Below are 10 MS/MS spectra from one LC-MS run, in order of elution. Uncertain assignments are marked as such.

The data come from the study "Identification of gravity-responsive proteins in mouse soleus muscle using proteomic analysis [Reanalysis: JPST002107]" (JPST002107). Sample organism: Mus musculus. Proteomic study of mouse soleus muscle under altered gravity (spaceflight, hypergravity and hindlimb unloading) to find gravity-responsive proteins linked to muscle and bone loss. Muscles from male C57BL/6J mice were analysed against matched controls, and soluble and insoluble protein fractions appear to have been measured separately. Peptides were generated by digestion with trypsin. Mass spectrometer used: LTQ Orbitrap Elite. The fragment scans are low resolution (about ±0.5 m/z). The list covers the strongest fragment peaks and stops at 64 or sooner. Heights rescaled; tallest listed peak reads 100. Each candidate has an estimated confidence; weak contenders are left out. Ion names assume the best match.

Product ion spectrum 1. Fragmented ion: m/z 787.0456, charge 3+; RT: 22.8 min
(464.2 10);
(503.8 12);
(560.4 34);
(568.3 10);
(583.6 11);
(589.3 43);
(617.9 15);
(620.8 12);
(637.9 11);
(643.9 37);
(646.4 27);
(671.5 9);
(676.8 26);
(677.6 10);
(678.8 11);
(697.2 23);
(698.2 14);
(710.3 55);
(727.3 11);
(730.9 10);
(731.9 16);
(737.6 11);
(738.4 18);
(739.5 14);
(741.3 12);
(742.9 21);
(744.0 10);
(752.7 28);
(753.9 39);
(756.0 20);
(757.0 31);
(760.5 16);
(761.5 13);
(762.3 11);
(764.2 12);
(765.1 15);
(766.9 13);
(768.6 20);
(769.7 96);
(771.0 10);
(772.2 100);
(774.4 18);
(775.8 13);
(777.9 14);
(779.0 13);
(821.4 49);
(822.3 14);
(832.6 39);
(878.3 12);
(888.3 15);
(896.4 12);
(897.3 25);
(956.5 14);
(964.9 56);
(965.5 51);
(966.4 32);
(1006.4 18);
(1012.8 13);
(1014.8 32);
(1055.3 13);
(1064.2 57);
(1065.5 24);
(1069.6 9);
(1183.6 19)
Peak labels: [(464.2, "y4"), (764.2, "y7"), (821.4, "y8"), (1006.4, "y10"), (503.8, "y10 2+"), (560.4, "y11 2+"), (617.9, "y12 2+"), (896.4, "y16 2+"), (964.9, "y17 2+"), (643.9, "y17 3+"), (1014.8, "y18 2+"), (1064.2, "y19 2+"), (568.3, "b5"), (697.2, "b6"), (620.8, "b10 2+"), (769.7, "b13 2+"), (822.3, "y8 iso1")]
Peptide: TMVVHEK[+57.0215]QDDLGKGGNEESTK
Posterior probability: 40%
Other candidates: TMVVHEKQDD[+57.0215]LGKGGNEESTK (prob. 10%); TMVVHE[+57.0215]KQDDLGKGGNEESTK (prob. 10%); TMVVHEKQD[+57.0215]DLGKGGNEESTK (prob. 10%)

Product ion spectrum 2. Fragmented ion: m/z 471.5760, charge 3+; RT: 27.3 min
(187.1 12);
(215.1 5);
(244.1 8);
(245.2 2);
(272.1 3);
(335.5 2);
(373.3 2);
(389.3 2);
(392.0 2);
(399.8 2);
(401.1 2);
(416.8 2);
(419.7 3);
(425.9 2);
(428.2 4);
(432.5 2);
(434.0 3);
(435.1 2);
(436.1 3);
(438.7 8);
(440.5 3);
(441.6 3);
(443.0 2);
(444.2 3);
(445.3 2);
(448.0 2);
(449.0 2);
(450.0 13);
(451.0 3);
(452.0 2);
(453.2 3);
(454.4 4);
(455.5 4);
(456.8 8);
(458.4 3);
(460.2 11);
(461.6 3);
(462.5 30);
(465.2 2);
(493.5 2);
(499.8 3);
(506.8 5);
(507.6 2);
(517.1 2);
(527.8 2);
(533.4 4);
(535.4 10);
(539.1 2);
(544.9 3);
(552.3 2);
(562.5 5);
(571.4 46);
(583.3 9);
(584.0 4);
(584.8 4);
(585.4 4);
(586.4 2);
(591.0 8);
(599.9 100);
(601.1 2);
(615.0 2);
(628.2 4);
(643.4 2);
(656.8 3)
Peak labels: no assignments
Peptide: unknown

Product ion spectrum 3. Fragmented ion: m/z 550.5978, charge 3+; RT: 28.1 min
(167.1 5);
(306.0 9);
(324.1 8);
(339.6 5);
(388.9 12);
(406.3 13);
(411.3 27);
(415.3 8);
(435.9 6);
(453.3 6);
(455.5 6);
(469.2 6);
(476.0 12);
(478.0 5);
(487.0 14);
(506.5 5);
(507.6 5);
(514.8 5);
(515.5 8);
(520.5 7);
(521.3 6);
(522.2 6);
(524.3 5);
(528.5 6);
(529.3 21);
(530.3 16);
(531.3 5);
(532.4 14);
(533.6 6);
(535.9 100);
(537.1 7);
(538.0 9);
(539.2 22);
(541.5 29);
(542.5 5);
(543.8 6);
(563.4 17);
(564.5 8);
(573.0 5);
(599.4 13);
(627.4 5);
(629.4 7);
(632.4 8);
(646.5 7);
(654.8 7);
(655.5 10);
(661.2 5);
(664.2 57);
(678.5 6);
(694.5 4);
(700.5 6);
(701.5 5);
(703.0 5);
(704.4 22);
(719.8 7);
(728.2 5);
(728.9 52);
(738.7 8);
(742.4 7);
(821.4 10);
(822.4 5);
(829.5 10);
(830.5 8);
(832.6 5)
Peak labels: [(563.4, "y5"), (700.5, "y6"), (829.5, "y7"), (415.3, "y7 2+"), (599.4, "y10 2+"), (664.2, "y11 2+"), (324.1, "b2"), (453.3, "b3"), (821.4, "b6"), (411.3, "b6 2+"), (476.0, "b7 2+"), (573.0, "b9 2+"), (646.5, "b10 2+"), (703.0, "b11 2+"), (406.3, "y7-H2O 2+"), (564.5, "y5 iso1"), (822.4, "b6 iso1")]
Peptide: H[+57.0215]EERPDEHGFIAR
Posterior probability: 45%
Other candidates: [+57.0215]-HEERPDEHGFIAR (prob. 30%); HE[+57.0215]ERPDEHGFIAR (prob. 10%)
Source protein: Heat shock protein beta-6 (Hspb6, Q5EBG6)
Protein positions: 103-115

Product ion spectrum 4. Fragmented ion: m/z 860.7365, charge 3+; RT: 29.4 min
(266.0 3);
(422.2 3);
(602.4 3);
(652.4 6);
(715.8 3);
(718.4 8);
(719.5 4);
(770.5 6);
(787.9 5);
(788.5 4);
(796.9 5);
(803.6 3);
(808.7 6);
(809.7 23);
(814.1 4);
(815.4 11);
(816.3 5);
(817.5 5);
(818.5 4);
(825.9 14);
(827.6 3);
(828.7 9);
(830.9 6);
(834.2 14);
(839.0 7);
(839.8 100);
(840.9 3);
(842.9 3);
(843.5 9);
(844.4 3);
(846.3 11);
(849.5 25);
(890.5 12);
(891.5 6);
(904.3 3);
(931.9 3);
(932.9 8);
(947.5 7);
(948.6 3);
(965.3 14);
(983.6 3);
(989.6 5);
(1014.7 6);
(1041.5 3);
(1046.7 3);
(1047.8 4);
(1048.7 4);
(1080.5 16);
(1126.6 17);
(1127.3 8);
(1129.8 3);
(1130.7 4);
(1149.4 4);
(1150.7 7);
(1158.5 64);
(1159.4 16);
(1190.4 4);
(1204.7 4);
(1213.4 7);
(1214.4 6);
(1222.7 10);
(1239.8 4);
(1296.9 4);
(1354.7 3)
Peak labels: no assignments
Peptide: no confident match

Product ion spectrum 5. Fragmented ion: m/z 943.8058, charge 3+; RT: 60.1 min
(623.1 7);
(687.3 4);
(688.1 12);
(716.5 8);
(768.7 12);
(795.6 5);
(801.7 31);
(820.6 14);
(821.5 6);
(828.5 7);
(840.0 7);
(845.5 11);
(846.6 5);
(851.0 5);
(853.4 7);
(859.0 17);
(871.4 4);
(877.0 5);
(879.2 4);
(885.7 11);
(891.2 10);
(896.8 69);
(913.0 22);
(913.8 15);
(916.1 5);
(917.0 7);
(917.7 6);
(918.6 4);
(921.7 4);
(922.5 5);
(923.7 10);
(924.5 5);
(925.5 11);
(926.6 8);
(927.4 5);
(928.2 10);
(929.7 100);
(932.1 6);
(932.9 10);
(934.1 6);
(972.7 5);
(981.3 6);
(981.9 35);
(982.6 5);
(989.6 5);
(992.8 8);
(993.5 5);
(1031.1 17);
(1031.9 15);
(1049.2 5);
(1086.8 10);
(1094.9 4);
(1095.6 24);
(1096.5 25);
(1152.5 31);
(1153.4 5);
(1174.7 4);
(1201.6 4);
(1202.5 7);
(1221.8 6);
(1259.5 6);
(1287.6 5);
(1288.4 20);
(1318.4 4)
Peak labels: [(716.5, "y6"), (845.5, "y7"), (820.6, "y13 2+"), (913.0, "y15 2+"), (981.9, "y16 2+"), (1031.1, "y17 2+"), (1095.6, "y18 2+"), (1152.5, "y19 2+"), (768.7, "y19 3+"), (1201.6, "y20 2+"), (801.7, "y20 3+"), (1287.6, "y22 2+"), (859.0, "y22 3+"), (896.8, "y23 3+"), (992.8, "b17 2+"), (846.6, "y7 iso1")]
Peptide: [+43.0058]-VLGDVIEVHGKHEERQDEHGFISR
Posterior probability: 70%
Other candidates: -

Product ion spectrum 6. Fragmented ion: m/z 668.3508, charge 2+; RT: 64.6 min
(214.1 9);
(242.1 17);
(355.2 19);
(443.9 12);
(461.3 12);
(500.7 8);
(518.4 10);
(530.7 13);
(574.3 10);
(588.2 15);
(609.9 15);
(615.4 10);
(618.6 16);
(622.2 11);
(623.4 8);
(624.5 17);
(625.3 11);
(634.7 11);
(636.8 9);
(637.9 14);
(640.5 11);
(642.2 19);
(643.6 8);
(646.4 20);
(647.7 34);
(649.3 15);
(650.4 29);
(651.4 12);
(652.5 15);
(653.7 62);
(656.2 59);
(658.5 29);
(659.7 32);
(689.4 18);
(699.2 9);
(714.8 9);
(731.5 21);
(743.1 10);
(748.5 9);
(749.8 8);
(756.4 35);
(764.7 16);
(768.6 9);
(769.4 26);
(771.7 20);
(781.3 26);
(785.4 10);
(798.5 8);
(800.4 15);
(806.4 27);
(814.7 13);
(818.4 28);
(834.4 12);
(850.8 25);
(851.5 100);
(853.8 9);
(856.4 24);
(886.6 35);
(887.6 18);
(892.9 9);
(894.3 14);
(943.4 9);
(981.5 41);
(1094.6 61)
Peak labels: [(588.2, "y5"), (689.4, "y6"), (818.4, "y7"), (981.5, "y8"), (1094.6, "y9"), (242.1, "b2"), (355.2, "b3"), (518.4, "b4"), (748.5, "b6"), (214.1, "a2"), (659.7, "precursor-H2O 2+")]
Peptide: [+57.0215]-IALYETPTGWK
Posterior probability: 65%
Other candidates: -

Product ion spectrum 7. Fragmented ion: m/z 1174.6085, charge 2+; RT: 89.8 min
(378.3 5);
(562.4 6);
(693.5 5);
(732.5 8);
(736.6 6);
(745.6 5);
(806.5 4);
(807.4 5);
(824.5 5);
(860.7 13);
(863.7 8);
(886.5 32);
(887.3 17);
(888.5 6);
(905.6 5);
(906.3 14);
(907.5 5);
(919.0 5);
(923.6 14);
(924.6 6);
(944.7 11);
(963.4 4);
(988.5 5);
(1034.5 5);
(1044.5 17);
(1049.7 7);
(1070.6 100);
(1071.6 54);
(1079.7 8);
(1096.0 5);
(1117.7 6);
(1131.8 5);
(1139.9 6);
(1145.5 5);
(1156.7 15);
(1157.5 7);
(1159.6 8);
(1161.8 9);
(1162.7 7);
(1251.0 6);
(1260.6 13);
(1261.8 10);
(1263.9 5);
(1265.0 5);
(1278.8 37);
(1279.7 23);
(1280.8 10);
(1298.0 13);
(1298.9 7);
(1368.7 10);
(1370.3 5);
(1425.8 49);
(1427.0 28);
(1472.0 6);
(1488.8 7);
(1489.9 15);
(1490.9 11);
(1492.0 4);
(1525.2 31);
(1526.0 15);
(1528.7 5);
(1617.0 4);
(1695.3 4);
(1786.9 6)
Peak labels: [(378.3, "y3"), (562.4, "y5"), (732.5, "y7"), (860.7, "y9"), (1070.6, "y11"), (1298.0, "y13"), (1368.7, "y14"), (1425.8, "y15"), (1525.2, "y16"), (1695.3, "y18"), (1044.5, "y22 2+"), (1117.7, "y23 2+"), (824.5, "b8"), (923.6, "b9"), (1278.8, "b13"), (1488.8, "b15"), (1617.0, "b17"), (1786.9, "b19"), (693.5, "b7-H2O"), (806.5, "b8-H2O"), (807.4, "b8-NH3"), (1034.5, "b11-NH3"), (1161.8, "b12-H2O"), (1260.6, "b13-H2O"), (1472.0, "b15-NH3"), (924.6, "b9 iso1"), (1071.6, "y11 iso1"), (1279.7, "b13 iso1"), (1298.9, "y13 iso1")]
Peptide: NFYGGN[+0.9840]GIVGAQVPLGAGIALAC[+57.0215]K
Posterior probability: 95%
Other candidates: -
Chemical formula: C105H166N28O31S
Precursor mass error: +1.3 ppm
Source protein: Pyruvate dehydrogenase E1 component subunit alpha, somatic form, mitochondrial (Pdha1, P35486)
Protein positions: 159-182

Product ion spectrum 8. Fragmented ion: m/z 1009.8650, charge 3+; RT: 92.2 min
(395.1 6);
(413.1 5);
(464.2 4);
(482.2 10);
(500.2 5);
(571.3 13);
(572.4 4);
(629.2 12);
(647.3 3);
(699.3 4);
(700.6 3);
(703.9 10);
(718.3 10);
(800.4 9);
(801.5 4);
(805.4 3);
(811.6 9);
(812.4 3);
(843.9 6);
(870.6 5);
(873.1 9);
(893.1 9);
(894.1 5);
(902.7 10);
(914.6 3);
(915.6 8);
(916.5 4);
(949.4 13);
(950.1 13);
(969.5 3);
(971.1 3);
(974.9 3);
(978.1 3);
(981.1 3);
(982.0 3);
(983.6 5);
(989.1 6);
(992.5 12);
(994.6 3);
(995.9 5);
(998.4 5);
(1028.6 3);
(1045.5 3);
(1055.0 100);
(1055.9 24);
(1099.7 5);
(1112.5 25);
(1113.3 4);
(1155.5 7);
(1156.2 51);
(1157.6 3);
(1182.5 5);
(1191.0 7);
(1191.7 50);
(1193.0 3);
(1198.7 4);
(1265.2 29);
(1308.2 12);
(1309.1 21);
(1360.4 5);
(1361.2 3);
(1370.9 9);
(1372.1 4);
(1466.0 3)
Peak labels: [(571.3, "y5"), (699.3, "y6"), (800.4, "y7"), (1028.6, "y9"), (1099.7, "y10"), (1198.7, "y11"), (1466.0, "y14"), (811.6, "y15 2+"), (893.1, "y16 2+"), (949.4, "y17 2+"), (1055.0, "y19 2+"), (1265.2, "y23 2+"), (1308.2, "y24 2+"), (413.1, "b4"), (500.2, "b5"), (647.3, "b6"), (718.3, "b7"), (805.4, "b8"), (1370.9, "b26 2+"), (395.1, "b4-H2O"), (482.2, "b5-H2O"), (629.2, "b6-H2O"), (703.9, "b13 2+ or y19 3+"), (915.6, "y8 or b17 2+"), (1112.5, "b11-H2O or y20 2+"), (572.4, "y5 iso1"), (801.5, "y7 iso1")]
Peptide: EAT[-18.0106]ESFASDPILYRPVAVALDTKGPEIR
Posterior probability: 35%
Other candidates: EATE[-18.0106]SFASDPILYRPVAVALDTKGPEIR (prob. 25%); E[-18.0106]ATESFASDPILYRPVAVALDTKGPEIR (prob. 25%)
Source protein: Pyruvate kinase PKM (Pkm, P52480)
Protein positions: 93-120

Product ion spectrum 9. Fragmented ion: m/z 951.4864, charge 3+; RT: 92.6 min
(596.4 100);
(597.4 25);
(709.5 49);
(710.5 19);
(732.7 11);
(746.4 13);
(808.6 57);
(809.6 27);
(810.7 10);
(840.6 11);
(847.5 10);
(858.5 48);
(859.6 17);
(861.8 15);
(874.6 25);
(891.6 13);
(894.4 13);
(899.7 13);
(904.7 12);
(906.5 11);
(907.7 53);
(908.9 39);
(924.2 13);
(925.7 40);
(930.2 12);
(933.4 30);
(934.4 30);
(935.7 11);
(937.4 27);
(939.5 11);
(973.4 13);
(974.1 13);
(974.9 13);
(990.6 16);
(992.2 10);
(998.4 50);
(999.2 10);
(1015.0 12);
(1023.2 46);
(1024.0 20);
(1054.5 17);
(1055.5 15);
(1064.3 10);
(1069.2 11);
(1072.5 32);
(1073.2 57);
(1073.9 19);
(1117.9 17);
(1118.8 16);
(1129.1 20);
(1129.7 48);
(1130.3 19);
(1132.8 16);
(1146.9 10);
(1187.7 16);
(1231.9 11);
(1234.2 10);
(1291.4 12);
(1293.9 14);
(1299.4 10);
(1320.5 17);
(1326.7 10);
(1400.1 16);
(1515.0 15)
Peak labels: no assignments
Peptide: none found

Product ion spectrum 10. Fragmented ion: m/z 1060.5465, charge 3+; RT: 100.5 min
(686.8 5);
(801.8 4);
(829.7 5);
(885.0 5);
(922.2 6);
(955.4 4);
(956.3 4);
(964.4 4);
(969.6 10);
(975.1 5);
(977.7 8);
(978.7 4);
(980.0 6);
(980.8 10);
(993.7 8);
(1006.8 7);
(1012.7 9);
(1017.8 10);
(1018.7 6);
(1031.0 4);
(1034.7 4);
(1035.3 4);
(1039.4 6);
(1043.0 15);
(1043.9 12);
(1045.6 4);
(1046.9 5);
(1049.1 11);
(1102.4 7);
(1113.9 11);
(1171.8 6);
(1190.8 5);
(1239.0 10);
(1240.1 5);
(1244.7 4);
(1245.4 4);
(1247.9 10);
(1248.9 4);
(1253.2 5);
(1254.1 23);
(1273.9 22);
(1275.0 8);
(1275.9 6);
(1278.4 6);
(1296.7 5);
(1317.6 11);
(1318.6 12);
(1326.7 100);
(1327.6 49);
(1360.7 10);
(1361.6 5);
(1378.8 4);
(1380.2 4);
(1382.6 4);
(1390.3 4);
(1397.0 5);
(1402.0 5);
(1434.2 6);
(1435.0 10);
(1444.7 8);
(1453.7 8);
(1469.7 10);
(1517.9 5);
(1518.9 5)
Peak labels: [(1273.9, "y11"), (1326.7, "y25 2+"), (1390.3, "y26 2+"), (1469.7, "y28 2+"), (1017.8, "y29 3+"), (977.7, "b9"), (1247.9, "b24 2+"), (1360.7, "b26 2+"), (1453.7, "b28 2+"), (1239.0, "b24-H2O 2+ or b24-NH3 2+"), (978.7, "b9 iso1"), (1275.0, "y11 iso1")]
Peptide: ELASQPDVDGFLVGGASLKPEFVDIINAKQ with a sodium ion in place of a proton (+21.982 Da) (unlocalised)
Posterior probability: 40%
Other candidates: -